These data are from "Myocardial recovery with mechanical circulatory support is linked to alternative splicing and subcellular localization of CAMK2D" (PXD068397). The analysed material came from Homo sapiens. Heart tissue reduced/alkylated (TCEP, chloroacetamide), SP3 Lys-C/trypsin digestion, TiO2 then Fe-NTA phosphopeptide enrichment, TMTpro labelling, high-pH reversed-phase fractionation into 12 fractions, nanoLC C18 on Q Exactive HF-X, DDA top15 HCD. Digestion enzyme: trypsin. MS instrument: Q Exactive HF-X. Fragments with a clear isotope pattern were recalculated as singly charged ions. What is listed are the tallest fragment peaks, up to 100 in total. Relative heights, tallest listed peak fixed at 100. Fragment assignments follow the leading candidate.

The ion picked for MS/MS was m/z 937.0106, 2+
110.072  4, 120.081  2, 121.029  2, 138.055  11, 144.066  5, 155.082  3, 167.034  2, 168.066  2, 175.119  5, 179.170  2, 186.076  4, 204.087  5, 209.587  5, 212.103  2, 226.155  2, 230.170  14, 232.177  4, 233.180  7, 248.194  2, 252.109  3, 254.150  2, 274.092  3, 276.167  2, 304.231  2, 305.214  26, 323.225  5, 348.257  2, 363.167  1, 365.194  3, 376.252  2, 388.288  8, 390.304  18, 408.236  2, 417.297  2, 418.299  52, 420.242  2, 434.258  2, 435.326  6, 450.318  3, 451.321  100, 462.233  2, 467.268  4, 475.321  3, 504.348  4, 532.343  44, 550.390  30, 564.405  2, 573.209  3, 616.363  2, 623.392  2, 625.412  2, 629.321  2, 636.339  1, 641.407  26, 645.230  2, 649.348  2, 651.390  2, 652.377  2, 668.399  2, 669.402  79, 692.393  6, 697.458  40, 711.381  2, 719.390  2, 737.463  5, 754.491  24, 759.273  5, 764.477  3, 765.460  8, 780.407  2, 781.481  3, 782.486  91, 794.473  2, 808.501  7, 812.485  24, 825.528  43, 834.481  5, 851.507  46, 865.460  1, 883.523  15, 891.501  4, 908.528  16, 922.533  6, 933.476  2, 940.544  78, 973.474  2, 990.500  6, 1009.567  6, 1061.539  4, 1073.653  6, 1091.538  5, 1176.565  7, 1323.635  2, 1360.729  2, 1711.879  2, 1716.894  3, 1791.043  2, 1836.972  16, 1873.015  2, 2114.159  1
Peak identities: 110.072 [imm(H)] | 120.081 [imm(F)] | 252.109 [internal-NH] | 305.214 [intact tag] | 365.194 [internal-NHL] | 390.304 [a1] | 418.299 [b1] | 451.321 [y1] | 504.348 [a2] | 532.343 [b2] | 550.390 [y2] | 641.407 [a3] | 651.390 [b3-H2O] | 652.377 [b3-NH3] | 669.402 [b3] | 697.458 [y3] | 754.491 [a4] | 764.477 [b4-H2O] | 765.460 [b4-NH3] | 782.486 [b4] | 794.473 [y4-H2O] | 812.485 [y4] | 883.523 [y5] | 922.533 [y6-H2O] | 933.476 [b5] | 940.544 [y6] | 973.474 [b6-NH3] | 990.500 [b6] | 1061.539 [b7] | 1091.538 [y7] | 1176.565 [b8] | 1323.635 [b9] | 1873.015 [parent]
Candidate: (+304.21)-LNHLC(+47.98)GADFVK(+304.21)
Assignment confidence: high, 90%
Mods: a TMTpro tag on the N-terminus, trioxidation on C5 and a TMTpro tag on K11
Chemical formula: C70[13C]14H135N17[15N]4O24S
Mass error: +0.3 ppm
Explained intensity: 68%
Neutral mass: 1872.007 Da
Order taken from the database: none